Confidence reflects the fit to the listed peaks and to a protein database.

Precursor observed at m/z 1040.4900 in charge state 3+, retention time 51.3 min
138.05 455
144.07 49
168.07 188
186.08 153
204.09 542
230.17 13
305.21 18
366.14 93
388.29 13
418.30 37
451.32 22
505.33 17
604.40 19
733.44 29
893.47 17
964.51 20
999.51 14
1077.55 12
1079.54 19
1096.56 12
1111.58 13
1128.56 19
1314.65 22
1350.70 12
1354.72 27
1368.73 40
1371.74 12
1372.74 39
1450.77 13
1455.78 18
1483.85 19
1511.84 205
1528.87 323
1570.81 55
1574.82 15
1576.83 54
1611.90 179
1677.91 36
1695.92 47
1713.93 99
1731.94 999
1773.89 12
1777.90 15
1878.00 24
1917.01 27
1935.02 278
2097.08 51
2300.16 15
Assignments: y1 +K(+304.21) at 451.32 | y7 at 1111.58 | b1 +(+304.21)-L at 418.30 | b2 +S at 505.33 | b3 +V at 604.40 | b4 +E at 733.44 | b5 +C(+57.02) at 893.47 | b6 +A at 964.51 | oxonium HexNAc fragment at 138.05 | oxonium HexNAc fragment at 144.07 | oxonium HexNAc-2H2O at 168.07 | oxonium HexNAc-H2O at 186.08 | oxonium HexNAc at 204.09 | oxonium HexHexNAc at 366.14 | Y0 at 1528.87 | Y1 at 1731.94 | Y1+Fuc at 1878.00 | Y2 at 1935.02 | Y3 at 2097.08 | whole tag at 305.21
Assignment: (+304.21)-LSVEC(+57.02)ANK(+304.21), glycosylated (about 1591 Da of glycan, composition uncertain) 90%

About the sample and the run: The sample is from Rattus norvegicus. Protein digestion was performed with trypsin. The instrument was Q Exactive HF.